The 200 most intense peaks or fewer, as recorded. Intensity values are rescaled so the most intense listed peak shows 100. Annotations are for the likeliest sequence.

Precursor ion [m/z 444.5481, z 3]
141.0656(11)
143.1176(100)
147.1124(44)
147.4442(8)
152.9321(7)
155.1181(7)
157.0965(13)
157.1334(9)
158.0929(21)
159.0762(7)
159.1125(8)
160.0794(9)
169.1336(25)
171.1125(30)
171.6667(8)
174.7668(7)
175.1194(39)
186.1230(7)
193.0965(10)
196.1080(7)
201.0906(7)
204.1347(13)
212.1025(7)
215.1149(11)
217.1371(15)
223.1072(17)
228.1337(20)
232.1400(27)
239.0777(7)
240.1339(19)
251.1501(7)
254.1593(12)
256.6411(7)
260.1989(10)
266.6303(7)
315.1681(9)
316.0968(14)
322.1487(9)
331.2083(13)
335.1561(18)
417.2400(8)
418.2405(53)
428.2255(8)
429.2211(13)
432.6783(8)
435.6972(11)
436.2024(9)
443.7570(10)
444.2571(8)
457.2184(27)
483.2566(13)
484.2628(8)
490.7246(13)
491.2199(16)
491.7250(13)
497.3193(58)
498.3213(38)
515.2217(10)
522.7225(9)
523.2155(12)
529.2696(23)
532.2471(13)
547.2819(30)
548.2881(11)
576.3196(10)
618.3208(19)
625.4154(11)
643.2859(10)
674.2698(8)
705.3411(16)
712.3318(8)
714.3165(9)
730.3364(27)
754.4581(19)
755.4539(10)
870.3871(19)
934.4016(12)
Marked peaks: y4 418.2405, y1 175.1194, y5 547.2819, y2 232.1400, y5-H2O 529.2696, y1-NH3 158.0929, y6 618.3208, y3 331.2083, y2-NH3 215.1149, y5 iso1 548.2881, b4 515.2217, b5 643.2859, b6 714.3165, b5 2+ 322.1487
Interpretation: FTHEQAAESVGR (99%)
PTMs: none | Elemental formula: C56H86N18O20 | Theoretical neutral mass: 1330.6266 Da | Matched intensity: 23% | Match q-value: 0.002 | Protein match: Exonuclease involved in chromosome partitioning ParB (parB, Q1LHK1) | Protein positions: 151-162 | Precursor neutral mass: 1330.622 Da | Order not shown by the fragments: F1-E4

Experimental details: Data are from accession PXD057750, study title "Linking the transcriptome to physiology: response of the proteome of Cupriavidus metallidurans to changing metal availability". Derived from Cupriavidus metallidurans CH34. Experimental condition: medium: Tris-buffered mineral salt medium with sodium gluconate. Proteolysis: trypsin. Data were collected with HCD fragmentation on Orbitrap Exploris 480.